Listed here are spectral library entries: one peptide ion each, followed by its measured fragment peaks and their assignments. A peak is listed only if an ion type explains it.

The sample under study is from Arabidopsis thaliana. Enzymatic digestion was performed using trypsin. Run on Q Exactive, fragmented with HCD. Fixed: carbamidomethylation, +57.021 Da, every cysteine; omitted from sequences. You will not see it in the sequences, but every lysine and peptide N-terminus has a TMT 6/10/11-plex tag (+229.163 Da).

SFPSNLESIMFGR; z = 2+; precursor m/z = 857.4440
120.08 15 imm F
175.12 24 y1
230.17 70 cleaved tag
243.13 11 internal-LE
289.21 22 a1
317.20 74 b1
436.27 48 a2
464.27 61 b2
510.25 11 y4
710.37 32 y6
762.40 29 b5
839.42 15 y7
848.44 25 prec-H2O²⁺
875.48 12 b6
1004.53 20 b7
1073.54 16 b8-H2O
1091.56 26 b8
1153.57 13 y10
1204.64 14 b9
1250.62 100 y11
1397.70 28 y12
Estimated confidence: 99%